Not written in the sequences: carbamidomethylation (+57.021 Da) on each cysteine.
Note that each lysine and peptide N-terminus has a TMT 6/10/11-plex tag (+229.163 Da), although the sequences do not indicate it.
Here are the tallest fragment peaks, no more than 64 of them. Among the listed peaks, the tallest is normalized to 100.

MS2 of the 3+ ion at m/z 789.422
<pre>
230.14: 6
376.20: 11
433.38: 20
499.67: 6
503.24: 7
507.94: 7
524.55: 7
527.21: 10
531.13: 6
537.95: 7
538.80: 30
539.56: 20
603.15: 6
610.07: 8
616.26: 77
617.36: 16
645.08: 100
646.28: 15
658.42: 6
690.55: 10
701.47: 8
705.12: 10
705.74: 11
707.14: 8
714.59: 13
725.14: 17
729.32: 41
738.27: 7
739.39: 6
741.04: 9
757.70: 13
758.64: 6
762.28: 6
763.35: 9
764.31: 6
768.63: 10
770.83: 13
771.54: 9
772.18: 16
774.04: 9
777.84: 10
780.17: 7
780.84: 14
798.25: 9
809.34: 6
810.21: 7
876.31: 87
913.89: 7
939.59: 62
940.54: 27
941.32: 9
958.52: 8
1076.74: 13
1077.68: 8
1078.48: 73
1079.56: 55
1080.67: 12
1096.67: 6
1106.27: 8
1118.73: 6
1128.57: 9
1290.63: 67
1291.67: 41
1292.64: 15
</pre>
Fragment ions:
b8²⁺	538.80
b4	616.26
b4 isotope	617.36
b10²⁺	645.08
a5	701.47
y13²⁺	714.59
b5 or b12²⁺	729.32
y6	738.27
y14²⁺	770.83
y7	809.34
y16²⁺	876.31
b7	939.59
b7 isotope	940.54
b17²⁺	958.52
b8	1076.74
b8 isotope	1077.68
y10	1078.48
y10 isotope	1079.56
b19²⁺	1096.67
y12	1290.63
y12 isotope	1291.67
Ranking: {"AVTDLPLHPDPATAGTEYIR": "99%"}
Elemental formula: C103[13C]4H169N26[15N]O33; Calculated mass: 2365.2481 Da; Share of listed intensity explained: 65%; Backbone bonds with an ion: 9 of 19; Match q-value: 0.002; Protein's organism: Paratrimastix pyriformis; Residues whose order the peaks leave open: A1-D4, L5-P6, P9-D10, P11-T13, G15-E17, Y18-I19

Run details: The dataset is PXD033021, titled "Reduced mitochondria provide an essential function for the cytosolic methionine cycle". The sample was prepared from Paratrimastix pyriformis. Recorded for this sample: material: cells; tmt channels: differential centrifugation subcellular fractions (LOPIT). Peptides were generated by digestion with trypsin. Acquisition: CID on Orbitrap Fusion. The fragment scans are low resolution (about ±0.5 m/z).